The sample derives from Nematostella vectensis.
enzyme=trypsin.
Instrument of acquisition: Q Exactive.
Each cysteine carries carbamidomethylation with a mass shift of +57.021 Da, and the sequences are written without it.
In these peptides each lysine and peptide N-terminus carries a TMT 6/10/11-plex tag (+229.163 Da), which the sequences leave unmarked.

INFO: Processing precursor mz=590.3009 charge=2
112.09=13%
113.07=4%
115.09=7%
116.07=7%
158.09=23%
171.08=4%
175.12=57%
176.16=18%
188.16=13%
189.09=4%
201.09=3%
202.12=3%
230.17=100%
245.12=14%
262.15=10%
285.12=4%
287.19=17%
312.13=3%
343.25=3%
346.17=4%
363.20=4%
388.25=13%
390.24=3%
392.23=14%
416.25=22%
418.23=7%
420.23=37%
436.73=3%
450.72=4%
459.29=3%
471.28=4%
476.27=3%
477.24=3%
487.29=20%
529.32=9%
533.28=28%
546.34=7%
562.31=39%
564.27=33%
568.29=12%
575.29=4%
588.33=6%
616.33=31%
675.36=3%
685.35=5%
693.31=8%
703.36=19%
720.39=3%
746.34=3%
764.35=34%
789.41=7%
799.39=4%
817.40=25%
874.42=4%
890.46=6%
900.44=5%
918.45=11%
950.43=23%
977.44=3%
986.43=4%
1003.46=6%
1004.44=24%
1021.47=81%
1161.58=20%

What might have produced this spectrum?
WAESNTSR - 0.99

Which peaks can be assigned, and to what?
112.09 imm(R-NH3)
158.09 y1-NH3
175.12 y1
230.17 intact tag
245.12 y2-NH3
262.15 y2
346.17 y3-NH3
363.20 y3
388.25 a1
416.25 b1
459.29 a2
477.24 y4
487.29 b2
564.27 y5
588.33 a3
616.33 b3
675.36 a4
685.35 b4-H2O
693.31 y6
703.36 b4
746.34 y7-H2O
764.35 y7
789.41 a5
799.39 b5-H2O
817.40 b5
890.46 a6
900.44 b6-H2O
918.45 b6

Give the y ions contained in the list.
y1, y2, y3, y4, y5, y6 and y7.